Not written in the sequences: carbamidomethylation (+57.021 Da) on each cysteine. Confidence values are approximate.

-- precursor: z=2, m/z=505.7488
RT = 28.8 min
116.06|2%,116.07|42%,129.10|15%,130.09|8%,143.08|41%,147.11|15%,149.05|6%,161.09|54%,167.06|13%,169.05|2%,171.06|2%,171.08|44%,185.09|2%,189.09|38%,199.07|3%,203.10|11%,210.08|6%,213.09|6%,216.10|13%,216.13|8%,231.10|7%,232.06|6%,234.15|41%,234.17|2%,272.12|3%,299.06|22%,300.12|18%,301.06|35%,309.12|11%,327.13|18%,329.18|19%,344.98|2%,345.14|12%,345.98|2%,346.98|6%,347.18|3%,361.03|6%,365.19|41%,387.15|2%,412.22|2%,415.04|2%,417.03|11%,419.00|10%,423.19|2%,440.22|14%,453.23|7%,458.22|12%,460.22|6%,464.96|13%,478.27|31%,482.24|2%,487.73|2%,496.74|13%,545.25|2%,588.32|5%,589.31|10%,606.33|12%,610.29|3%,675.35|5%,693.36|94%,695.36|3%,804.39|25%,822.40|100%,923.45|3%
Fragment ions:
- y1, 147.11
- y2, 234.15
- y3, 365.19
- y4, 478.27
- y5, 606.33
- y6, 693.36
- y7, 822.40
- y8, 923.45
- b2, 189.09
- y1-H2O, 129.10
- y1-NH3, 130.09
- y2-H2O, 216.13
- y3-H2O, 347.18
- y5-H2O, 588.32
- y5-NH3, 589.31
- y6-H2O, 675.35
- y7-H2O, 804.39
- y8-H2O++, 453.23
- b2-H2O, 171.08
- b3-H2O, 300.12
- b4-H2O, 387.15
- a2, 161.09
- precursor-H2O++, 496.74
- internal TE-CO, 203.10
- internal TE-H2O, 213.09
- internal SQ, 216.10
- internal TE, 231.10
- internal ESQ-H2O, 327.13
- internal SQL, 329.18
- internal ESQ, 345.14
- internal ESQL, 458.22
- internal SQLM, 460.22
Call: STESQLMSK
Match probability: 99%
Monoisotopic mass: 1009.4750 Da; Error: +7.9 ppm; Bond coverage: 8 of 8; From protein: Beta-adducin (ADD2, P35612); Protein's organism: Homo sapiens; Measured neutral mass: 1009.483 Da; Order not fixed by the main ion series: none

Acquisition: Sample source (organism): Homo sapiens. Tandem mass spectra were obtained by HCD.